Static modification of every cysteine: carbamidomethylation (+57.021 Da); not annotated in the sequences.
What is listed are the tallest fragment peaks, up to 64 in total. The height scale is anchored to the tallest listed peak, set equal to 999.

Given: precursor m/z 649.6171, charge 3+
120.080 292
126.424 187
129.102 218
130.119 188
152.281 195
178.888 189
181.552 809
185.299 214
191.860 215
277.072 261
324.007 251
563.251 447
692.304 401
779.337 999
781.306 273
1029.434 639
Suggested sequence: QKACEPGFSYSEEVCR [fairly high]
Modified residues: only the fixed ones
Molecular formula: C81H123N23O29S2
Monoisotopic mass: 1945.8298 Da
Bond coverage: 4 of 15
Neutral mass: 1945.829 Da
Peak identities:
- y6, 779.337
- y8, 1029.434
- y4, 563.251
- y5, 692.304
- b2-H2O^2+, 120.080

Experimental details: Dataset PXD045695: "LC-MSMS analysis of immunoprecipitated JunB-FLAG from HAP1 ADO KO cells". Source organism: Homo sapiens. The sample: strain: HAP1; material: cells; genotype: ADO knockout, transfected with JUNB-FLAG plasmid; health: chronic myelogenous leukemia derived cell line; treatment: non-targeting control siRNA; dose: 25 nM siRNA; medium: IMDM; extract: JUNB-FLAG immunoprecipitation (Flag-Trap), Arg-C digest. Fragmentation was carried out by HCD, with Orbitrap Eclipse as the instrument.